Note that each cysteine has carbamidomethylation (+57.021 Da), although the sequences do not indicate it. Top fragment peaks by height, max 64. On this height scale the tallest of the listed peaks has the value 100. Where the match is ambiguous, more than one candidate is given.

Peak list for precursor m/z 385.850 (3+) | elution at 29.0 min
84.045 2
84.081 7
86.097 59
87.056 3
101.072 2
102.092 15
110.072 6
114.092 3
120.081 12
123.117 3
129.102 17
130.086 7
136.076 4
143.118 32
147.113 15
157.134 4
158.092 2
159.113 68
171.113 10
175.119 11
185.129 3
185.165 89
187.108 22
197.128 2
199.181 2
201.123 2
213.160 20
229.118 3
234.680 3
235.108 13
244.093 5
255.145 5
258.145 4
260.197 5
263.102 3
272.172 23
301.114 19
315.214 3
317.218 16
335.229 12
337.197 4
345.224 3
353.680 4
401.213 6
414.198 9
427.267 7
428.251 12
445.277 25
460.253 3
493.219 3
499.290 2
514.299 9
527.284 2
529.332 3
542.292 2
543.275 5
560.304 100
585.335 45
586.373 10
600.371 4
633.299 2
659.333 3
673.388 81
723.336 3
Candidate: GIDFDEGM(+15.99)KK
Estimated confidence: strong
Elemental formula: C49H78N12O18S
Explained intensity: 20%
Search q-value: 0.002
Taxon: Ectocarpus siliculosus
Residues whose order the peaks leave open: G1-I2, D3-F4, D5-K9
Annotated peaks:
84.045 2 immonium E-H2O
84.081 7 immonium K-NH3
86.097 59 immonium L/I
87.056 3 ?
101.072 2 ?
102.092 15 ?
110.072 6 ?
114.092 3 ?
120.081 12 immonium F
123.117 3 ?
129.102 17 y1-H2O
130.086 7 y1-NH3
136.076 4 ?
143.118 32 a2
147.113 15 y1
157.134 4 ?
158.092 2 ?
159.113 68 ?
171.113 10 b2
175.119 11 ?
185.129 3 ?
185.165 89 ?
187.108 22 ?
197.128 2 ?
199.181 2 ?
201.123 2 ?
213.160 20 ?
229.118 3 ?
234.680 3 ?
235.108 13 ?
244.093 5 ?
255.145 5 ?
258.145 4 a3
260.197 5 ?
263.102 3 ?
272.172 23 ?
301.114 19 ?
315.214 3 ?
317.218 16 ?
335.229 12 ?
337.197 4 ?
345.224 3 ?
353.680 4 ?
401.213 6 ?
414.198 9 ?
427.267 7 ?
428.251 12 ?
445.277 25 ?
460.253 3 ?
493.219 3 y8^2
499.290 2 ?
514.299 9 ?
527.284 2 ?
529.332 3 ?
542.292 2 ?
543.275 5 ?
560.304 100 ?
585.335 45 ?
586.373 10 ?
600.371 4 ?
633.299 2 ?
659.333 3 y6-CH4SO
673.388 81 ?
723.336 3 y6

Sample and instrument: The origin of the sample is Ectocarpus siliculosus. Experimental condition: strain: Ec32; material: histones from isolated nuclei; extract: acid-extracted histones, SDS-PAGE gel band, protease digest. The proteins underwent trypsin digestion. Instrument: Q Exactive HF-X, HCD.